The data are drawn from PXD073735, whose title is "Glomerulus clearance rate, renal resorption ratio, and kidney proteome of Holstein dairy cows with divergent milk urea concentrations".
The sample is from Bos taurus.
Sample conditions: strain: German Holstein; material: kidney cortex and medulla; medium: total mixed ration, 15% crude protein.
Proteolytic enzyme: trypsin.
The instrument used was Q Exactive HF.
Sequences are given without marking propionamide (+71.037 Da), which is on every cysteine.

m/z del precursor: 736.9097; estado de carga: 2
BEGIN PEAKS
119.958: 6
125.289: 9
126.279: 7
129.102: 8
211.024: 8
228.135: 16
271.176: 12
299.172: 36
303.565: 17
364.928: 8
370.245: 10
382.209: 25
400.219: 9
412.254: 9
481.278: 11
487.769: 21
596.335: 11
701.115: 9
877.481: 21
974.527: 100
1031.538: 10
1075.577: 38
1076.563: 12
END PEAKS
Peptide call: VGAAVTPPPSPSPPAK
Assignment confidence: 0.99
Mods: none | Molecular formula: C67H109N17O20 | Calculated monoisotopic mass: 1471.8035 Da | Share of listed intensity explained: 74% | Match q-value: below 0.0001 | Measured neutral mass: 1471.805 Da | Residues the ladder does not order: V1-A3, P8-S10, P13-K16
Explained peaks:
y4+: 412.254
y10++: 487.769
y11+: 1075.577
b3+: 228.135
b4+: 299.172
b7+: 596.335
b10+: 877.481
b11+: 974.527
y8-NH3++: 382.209
b6-H2O+: 481.278
a2+: 129.102
a4+: 271.176